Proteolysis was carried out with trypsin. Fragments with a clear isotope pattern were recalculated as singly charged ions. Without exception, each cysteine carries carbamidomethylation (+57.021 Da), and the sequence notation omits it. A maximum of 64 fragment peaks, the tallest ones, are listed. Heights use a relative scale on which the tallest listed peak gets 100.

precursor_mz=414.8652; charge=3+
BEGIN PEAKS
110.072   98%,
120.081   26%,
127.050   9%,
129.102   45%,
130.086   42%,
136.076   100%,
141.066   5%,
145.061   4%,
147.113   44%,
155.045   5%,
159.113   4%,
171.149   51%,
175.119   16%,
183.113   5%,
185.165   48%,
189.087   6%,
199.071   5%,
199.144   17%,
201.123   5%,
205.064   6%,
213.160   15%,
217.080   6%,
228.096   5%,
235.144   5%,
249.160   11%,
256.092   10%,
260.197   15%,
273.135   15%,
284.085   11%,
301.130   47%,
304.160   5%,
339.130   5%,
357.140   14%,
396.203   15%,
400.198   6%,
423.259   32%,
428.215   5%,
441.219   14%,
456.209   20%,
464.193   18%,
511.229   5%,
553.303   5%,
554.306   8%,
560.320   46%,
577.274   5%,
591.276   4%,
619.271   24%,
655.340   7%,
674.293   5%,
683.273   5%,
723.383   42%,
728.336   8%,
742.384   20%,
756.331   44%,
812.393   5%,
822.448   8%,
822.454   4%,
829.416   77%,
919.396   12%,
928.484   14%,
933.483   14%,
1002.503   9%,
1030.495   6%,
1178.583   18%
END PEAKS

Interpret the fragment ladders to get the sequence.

Neutral precursor mass: 1241.574 Da, from m/z 414.8652 at charge 3+.

y series | from C-terminus | start H2O + H+ (19.018):
y1 147.113: +128.095 = K
y2 260.197: +113.084 = L/I
y3 423.259: +163.062 = Y
y4 560.320: +137.061 = H
y5 723.383: +163.063 = Y
y6 822.454: +99.071 = V
The whole peptide (MH+) lies 420.13 above the last y ion, matching unidentified residues

Here is the b series, read from the N-terminus and starting from a proton (1.007):
b2 205.064: +204.057 = a gap that fits G + M(+15.99) (order open)
b? 683.273: +478.209 = unidentified residues

b 205.064 plus y 822.454 differs from the neutral mass plus two protons by 216.07 = a gap that fits D + T, or E + S (order open)

Sequence with mass gaps: <204.057><216.07>VYHYLK. Each L may be isoleucine.

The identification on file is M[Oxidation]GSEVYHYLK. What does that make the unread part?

M[Oxidation]G weighs 204.057, for the gap of 204.057.
SE weighs 216.075, for the gap of 216.07.
The whole peptide comes to 1241.575 Da, against 1241.574 measured.

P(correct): 0.99
Peak assignments: 147.113: y1 | 260.197: y2 | 423.259: y3 | 560.320: y4 | 723.383: y5 | 822.454: y6 | 205.064: b2 | 683.273: b6 | 129.102: y1-H2O | 130.086: y1-NH3 | 933.483: y7-H2O | 141.066: b2-CH4SO | 228.096: b3-CH4SO | 357.140: b4-CH4SO | 456.209: b5-CH4SO | 619.271: b6-CH4SO | 756.331: b7-CH4SO | 919.396: b8-CH4SO | 400.198: int(VYH) | 464.193: int(YHY) | 577.274: int(YHYL) | 110.072: immonium H | 136.076: immonium Y